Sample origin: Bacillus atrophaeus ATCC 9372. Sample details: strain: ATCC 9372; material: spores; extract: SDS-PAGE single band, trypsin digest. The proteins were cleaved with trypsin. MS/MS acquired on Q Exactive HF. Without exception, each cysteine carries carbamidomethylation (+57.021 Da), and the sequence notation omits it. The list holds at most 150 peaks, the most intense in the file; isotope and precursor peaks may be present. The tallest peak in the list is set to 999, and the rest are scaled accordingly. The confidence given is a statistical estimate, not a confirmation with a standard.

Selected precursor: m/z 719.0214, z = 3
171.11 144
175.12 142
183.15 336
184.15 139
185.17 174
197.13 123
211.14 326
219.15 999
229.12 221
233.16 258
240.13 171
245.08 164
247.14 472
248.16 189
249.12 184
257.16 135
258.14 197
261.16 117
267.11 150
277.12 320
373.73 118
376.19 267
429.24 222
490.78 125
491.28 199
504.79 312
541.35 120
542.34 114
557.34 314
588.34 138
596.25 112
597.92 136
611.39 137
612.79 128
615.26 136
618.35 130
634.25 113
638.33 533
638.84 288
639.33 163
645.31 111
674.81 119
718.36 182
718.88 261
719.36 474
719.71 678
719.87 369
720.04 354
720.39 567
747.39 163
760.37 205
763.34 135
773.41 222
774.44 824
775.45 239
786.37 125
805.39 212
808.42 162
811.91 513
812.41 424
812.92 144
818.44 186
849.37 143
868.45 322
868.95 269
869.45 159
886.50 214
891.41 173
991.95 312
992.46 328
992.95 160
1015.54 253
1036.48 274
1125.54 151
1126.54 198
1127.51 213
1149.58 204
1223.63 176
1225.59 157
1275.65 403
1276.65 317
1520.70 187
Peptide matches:
#1 VFEFIDEPYELTDKPNAK | 99%
Chemical formula: C100H147N21O32
Theoretical neutral mass: 2154.0521 Da
Error: -4.5 ppm
Explained intensity: 24%
From protein: ABC transporter ATP-binding protein (BATR1942_01920, A0ABN3Z6U8)
Residues: 315-332
Taxon: Bacillus atrophaeus
Precursor neutral mass: 2154.042 Da
Peak assignments:
429.24  y4
557.34  y5
773.41  y7
886.50  y8
1015.54  y9
1275.65  y11
638.33  y11++
760.37  y13++
247.14  b2
376.19  b3
219.15  a2
638.84  y11++ iso1
639.33  y11++ iso2
1276.65  y11 iso1